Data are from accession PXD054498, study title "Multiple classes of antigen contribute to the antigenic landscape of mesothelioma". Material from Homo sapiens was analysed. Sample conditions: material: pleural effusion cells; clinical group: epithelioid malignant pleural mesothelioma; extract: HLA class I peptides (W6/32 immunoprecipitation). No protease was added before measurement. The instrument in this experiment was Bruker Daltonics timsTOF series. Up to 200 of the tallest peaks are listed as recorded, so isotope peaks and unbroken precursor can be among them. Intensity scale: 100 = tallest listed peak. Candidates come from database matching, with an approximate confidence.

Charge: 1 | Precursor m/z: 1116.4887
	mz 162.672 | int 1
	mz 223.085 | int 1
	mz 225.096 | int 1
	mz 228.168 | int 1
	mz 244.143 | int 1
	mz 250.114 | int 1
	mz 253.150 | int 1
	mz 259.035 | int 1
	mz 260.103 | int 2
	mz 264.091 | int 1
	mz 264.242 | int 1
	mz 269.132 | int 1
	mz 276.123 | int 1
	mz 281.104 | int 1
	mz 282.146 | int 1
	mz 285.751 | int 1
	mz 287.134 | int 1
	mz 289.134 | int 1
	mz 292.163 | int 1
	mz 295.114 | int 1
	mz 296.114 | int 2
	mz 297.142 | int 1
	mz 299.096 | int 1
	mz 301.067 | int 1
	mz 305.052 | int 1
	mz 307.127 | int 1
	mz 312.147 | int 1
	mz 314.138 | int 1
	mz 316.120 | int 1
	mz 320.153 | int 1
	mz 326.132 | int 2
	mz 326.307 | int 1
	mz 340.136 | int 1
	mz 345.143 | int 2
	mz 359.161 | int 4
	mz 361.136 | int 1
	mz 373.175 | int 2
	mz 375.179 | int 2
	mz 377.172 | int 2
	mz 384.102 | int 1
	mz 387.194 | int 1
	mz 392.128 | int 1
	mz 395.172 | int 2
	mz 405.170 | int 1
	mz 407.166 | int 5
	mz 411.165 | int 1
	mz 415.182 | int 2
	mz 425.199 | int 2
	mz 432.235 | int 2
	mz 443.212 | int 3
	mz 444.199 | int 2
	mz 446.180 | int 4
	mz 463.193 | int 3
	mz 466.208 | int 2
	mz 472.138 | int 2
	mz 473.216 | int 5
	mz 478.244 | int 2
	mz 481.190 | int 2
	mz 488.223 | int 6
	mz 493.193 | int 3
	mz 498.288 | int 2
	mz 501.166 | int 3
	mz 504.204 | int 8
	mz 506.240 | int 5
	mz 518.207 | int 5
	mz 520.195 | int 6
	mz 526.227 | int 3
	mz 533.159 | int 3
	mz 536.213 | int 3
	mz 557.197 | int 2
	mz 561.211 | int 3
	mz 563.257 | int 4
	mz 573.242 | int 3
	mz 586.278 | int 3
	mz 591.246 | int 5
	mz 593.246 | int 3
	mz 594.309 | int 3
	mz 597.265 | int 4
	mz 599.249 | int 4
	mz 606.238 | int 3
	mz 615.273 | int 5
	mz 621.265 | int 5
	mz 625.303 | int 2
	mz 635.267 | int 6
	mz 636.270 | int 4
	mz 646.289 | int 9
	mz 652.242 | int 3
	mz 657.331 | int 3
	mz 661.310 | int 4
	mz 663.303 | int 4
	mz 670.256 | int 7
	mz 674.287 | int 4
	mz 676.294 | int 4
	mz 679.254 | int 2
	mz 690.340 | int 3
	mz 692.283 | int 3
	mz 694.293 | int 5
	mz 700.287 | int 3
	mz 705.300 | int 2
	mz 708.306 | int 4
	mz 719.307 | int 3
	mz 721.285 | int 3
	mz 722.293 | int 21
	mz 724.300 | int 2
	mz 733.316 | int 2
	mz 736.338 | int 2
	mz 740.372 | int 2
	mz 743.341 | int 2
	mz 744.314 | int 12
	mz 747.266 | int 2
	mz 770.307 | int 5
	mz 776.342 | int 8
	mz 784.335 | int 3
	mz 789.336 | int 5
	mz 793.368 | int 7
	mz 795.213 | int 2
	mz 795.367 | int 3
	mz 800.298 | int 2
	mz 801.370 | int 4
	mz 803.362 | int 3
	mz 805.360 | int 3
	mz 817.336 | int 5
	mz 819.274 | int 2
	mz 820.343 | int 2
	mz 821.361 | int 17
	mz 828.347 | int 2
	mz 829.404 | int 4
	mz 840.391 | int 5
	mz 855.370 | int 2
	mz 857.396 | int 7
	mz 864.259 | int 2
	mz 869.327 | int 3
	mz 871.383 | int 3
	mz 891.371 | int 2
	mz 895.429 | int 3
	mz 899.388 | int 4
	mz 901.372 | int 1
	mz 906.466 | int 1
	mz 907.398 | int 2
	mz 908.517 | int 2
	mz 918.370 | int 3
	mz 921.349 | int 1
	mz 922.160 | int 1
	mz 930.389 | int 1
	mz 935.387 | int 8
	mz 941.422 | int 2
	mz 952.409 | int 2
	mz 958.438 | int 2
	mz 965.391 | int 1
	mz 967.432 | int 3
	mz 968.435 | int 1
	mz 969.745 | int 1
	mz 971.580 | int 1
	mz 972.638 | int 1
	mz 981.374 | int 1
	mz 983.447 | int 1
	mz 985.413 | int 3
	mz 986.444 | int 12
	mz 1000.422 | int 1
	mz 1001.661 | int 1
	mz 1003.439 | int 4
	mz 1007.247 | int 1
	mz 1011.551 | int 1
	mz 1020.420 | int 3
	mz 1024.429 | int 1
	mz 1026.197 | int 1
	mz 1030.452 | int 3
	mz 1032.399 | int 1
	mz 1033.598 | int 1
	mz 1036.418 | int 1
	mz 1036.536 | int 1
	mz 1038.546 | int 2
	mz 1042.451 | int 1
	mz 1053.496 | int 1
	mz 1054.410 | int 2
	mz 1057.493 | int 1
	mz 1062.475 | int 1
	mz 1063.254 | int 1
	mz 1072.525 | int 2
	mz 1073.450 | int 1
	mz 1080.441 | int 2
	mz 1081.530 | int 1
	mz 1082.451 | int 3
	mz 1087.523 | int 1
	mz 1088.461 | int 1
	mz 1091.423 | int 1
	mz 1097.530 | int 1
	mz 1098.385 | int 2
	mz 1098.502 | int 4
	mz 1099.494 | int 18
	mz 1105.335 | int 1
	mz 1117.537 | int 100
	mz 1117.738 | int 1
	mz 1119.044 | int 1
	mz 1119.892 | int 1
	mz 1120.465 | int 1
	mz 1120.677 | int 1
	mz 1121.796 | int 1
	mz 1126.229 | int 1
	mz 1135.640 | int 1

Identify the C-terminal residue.
Y, tyrosine.

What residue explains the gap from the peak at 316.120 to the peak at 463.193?
A difference of 147.073 is observed; it matches phenylalanine (F), residue mass 147.068.

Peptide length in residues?
Residues: 9.

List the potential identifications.
WEFGAMVNY - 90%

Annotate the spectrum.
y2 at 296.11 | y4 at 526.23 | y5 at 597.27 | y7 at 801.37 | y8 at 930.39 | b2 at 316.12 | b3 at 463.19 | b5 at 591.25 | b6 at 722.29 | b7 at 821.36 | b8 at 935.39 | y3-H2O at 377.17 | y7-NH3 at 784.34 | b5-H2O at 573.24 | b7-H2O at 803.36 | b8-NH3 at 918.37 | a5 at 563.26 | a6 at 694.29 | a7 at 793.37 | a8 at 907.40 | int GAM at 260.10 | int EFGA at 405.17 | int FGAM at 407.17

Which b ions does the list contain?
b2, b3, b5, b6, b7 and b8.